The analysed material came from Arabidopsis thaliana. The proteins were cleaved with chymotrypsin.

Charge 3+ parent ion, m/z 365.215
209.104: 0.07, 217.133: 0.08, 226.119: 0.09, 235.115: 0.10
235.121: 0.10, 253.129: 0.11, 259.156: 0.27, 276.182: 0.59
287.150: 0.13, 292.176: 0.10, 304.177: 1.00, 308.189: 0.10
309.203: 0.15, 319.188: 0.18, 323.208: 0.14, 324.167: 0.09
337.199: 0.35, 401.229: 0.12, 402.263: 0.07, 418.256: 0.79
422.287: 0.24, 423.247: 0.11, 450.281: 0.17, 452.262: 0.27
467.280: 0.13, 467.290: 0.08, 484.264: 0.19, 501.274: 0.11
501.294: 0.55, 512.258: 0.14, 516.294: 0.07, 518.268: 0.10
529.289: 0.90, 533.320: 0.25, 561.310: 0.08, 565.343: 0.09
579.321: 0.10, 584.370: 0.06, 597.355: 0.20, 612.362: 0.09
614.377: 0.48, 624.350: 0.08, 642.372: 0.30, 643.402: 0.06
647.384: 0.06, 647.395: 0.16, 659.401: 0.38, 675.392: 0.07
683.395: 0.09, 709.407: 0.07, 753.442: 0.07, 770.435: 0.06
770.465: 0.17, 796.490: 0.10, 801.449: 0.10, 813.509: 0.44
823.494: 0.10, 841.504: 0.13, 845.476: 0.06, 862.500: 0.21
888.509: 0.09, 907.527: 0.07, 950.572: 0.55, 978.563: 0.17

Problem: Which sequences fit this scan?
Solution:
1. RFPQIKAHP, 99%

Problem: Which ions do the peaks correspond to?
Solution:
235.121	y2-H2O
253.129	y2
276.182	a2
287.150	b2-NH3
304.177	b2
324.167	y3
337.199	KAH internal
401.229	b3
450.281	IKAH internal
452.262	y4
501.294	a4
512.258	b4-NH3
529.289	b4
565.343	y5
614.377	a5
642.372	b5
675.392	PQIKAH internal
753.442	b6-NH3
770.465	b6
813.509	a7
823.494	b7-H2O
841.504	b7
950.572	a8
978.563	b8

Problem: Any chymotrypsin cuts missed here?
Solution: Zero.

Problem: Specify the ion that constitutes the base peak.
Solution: m/z 304.177 is b2: the first 2 residues (RF), charge 1+.